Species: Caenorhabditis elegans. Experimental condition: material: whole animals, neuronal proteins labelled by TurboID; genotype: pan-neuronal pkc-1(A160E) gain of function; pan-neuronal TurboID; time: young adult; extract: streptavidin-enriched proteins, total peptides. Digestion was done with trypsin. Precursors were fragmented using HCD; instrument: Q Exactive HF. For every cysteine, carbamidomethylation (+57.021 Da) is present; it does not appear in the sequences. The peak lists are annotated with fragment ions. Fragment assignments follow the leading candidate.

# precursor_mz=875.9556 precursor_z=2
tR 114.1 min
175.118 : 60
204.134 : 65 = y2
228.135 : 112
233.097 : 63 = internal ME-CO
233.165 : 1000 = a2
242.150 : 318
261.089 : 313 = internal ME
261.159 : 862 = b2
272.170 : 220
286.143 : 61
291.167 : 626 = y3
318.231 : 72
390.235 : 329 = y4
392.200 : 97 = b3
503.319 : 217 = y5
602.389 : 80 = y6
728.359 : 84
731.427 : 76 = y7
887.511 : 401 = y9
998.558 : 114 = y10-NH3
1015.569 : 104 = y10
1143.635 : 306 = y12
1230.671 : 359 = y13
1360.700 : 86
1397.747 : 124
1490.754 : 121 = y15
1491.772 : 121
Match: FIMESGAQGVEVIVSGK (confidence 99%)
Mods: none; Mass error: -0.3 ppm; Intensity explained: 80%; Backbone bonds with an ion: 12 of 16; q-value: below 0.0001; Organism: Caenorhabditis elegans